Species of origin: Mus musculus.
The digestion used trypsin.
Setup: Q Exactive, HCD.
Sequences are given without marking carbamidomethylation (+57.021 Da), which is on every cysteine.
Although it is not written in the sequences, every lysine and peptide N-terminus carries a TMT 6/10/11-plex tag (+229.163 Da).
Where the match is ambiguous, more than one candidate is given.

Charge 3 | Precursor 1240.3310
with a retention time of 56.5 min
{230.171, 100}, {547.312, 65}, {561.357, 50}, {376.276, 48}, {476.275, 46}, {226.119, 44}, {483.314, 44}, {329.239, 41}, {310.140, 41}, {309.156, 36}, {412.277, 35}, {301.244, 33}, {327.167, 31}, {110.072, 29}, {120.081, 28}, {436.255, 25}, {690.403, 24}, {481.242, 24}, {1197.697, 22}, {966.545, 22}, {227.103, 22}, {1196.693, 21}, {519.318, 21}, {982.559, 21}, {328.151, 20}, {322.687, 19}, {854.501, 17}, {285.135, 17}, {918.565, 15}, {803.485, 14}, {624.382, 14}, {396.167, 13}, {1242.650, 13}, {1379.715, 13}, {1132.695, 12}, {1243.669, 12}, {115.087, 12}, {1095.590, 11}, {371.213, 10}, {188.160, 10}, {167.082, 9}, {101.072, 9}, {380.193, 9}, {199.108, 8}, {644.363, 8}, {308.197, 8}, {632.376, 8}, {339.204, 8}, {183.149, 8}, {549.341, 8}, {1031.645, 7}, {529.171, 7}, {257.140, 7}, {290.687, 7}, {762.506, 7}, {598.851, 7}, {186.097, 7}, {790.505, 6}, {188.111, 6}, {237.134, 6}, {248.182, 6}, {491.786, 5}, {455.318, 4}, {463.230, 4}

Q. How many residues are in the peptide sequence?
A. 29 residues in total.

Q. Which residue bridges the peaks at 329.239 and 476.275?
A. The match is methionine (M) with oxidation: gap 147.036, residue mass 147.035.

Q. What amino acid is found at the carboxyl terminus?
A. Lysine (K)

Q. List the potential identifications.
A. VM[Oxidation]APPLQITPQTATVAFDNVHFEYIEGQK
Match confidence: firm

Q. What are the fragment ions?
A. 230.171 cleaved tag | 547.312 b3 | 561.357 y3 | 376.276 y1 | 476.275 b2 | 226.119 int(PQ) | 483.314 b3-CH4SO | 329.239 b1 | 309.156 int(TPQ-H2O) | 412.277 b2-CH4SO | 301.244 a1 | 327.167 int(TPQ) | 110.072 imm. H | 120.081 imm. F | 436.255 int(PPLQ) | 690.403 y4 | 1197.697 b9 iso1 | 966.545 y6 | 1196.693 b9 | 519.318 a3 | 982.559 b7 | 854.501 b6 | 285.135 int(HF) | 918.565 b7-CH4SO | 803.485 y5 | 1242.650 y8 | 1379.715 y9 | 1132.695 b9-CH4SO | 1095.590 y7 | 101.072 imm. Q | 199.108 int(TP) | 644.363 b4 | 308.197 int(PPL) | 339.204 int(PLQ) | 549.341 int(PPLQI) | 1031.645 b8-CH4SO | 257.140 int(HF-CO) | 790.505 b6-CH4SO | 237.134 int(VH)

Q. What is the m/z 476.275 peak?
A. For m/z 476.275, the assignment is b2: the first 2 residues (VM), charge 1+.

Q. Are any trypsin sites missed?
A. Zero.

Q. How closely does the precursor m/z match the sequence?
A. The computed m/z is 1240.3233; the error is therefore +6.2 ppm.